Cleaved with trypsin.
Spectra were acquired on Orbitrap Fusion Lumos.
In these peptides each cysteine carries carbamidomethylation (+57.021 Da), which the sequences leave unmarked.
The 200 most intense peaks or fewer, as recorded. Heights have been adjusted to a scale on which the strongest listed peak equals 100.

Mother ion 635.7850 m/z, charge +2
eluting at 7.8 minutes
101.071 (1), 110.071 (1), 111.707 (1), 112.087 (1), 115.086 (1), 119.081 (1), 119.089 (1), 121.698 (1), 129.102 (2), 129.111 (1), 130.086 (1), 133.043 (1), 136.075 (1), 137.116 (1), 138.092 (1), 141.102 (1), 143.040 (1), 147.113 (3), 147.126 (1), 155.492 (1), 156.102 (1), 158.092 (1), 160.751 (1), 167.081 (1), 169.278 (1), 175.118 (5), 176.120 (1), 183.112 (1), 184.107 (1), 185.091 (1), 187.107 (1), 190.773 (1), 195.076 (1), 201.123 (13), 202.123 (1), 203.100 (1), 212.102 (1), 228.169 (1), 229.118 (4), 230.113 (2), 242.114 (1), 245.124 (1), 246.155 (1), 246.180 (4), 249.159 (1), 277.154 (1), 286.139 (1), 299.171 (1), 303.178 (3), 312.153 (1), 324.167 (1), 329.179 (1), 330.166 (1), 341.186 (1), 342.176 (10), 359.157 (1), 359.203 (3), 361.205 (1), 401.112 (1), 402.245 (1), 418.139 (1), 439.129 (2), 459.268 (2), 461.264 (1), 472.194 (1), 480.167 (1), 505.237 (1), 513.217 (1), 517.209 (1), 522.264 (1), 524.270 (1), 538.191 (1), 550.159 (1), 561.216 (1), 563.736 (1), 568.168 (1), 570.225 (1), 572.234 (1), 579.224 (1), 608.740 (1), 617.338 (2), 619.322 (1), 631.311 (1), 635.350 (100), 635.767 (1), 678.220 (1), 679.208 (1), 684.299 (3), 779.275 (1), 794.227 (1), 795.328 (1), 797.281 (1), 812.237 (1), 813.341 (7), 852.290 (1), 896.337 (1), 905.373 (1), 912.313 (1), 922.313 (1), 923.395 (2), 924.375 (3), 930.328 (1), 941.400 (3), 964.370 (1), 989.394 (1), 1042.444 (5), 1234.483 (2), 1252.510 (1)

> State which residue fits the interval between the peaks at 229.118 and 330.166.
Here the gap is 101.048, a match for threonine (T) with its residue mass of 101.048.

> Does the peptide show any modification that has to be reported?
No, none.

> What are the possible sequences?
1. DLTQECYDVK: 0.99

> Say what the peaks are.
a(2) (201.123); y(6) (813.341); y(8) (1042.444); y(2) (246.180); b(2) (229.118); y(5) (684.299); y(7)-NH3 (924.375); y(7) (941.400); y(1) (147.113); internal TQ (230.113); internal CYD (439.129); y(7)-H2O (923.395); y(1)-H2O (129.102); y(4) (524.270); y(3) (361.205); imm(Y) (136.075); internal ECYD (568.168); b(3)-H2O (312.153); y(1)-NH3 (130.086); y(6)-H2O (795.328); b(3) (330.166); internal TQ-H2O (212.102); internal TQE (359.157); imm(Q) (101.071); imm(C(cam)) (133.043); internal CYDV (538.191); y(2)-H2O (228.169); internal QEC (418.139); y(8)-NH3++ (513.217)

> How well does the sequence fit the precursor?
Expected m/z 635.7846; deviation +0.6 ppm.